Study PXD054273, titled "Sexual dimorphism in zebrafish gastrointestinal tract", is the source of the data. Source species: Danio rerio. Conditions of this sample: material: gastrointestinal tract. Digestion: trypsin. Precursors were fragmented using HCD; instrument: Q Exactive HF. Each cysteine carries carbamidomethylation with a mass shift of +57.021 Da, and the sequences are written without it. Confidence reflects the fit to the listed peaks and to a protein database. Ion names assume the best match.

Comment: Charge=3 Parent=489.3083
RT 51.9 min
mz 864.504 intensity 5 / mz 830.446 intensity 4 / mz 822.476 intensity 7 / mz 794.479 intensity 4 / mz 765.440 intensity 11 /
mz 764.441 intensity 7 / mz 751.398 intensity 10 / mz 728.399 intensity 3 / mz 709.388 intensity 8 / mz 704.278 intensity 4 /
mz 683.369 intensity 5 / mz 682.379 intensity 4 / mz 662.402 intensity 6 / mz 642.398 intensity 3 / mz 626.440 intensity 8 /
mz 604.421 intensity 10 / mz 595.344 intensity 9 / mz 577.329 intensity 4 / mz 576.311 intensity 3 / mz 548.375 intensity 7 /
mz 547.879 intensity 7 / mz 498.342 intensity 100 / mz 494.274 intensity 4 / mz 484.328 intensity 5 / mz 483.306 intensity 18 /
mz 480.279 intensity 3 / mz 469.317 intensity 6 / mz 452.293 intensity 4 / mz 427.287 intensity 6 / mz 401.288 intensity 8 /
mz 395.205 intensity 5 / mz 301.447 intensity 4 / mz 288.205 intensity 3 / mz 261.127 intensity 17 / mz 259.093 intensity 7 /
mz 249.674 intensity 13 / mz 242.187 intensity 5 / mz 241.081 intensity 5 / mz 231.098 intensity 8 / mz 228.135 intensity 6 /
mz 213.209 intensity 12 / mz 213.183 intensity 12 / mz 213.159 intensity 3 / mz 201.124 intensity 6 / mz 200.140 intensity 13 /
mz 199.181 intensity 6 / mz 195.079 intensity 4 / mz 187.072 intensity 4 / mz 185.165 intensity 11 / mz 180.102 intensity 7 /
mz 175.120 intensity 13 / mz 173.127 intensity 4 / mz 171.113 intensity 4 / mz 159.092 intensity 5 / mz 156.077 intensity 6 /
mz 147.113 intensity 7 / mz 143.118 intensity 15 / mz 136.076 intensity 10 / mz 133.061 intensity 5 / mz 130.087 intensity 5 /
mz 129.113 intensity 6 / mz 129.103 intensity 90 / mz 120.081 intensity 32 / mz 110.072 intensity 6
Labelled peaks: y4 (498.342), p-H2O+++ (483.306), y4++ (249.674), y1 (175.120), y10++ (604.421), b5-H2O (595.344), y5 (626.440), b6-H2O (709.388), a2 (231.098), y3 (401.288), y9++ 13C (548.375), b2 (259.093), b7-H2O (822.476), y9++ (547.879), Imm-R (129.113), LKLN internal (469.317), y7++ (427.287), b2-H2O (241.081), y2 (288.205)
Possible sequences: {"EELKLNIKPLLR": "99%"}
PTMs: none
Matched intensity: 39%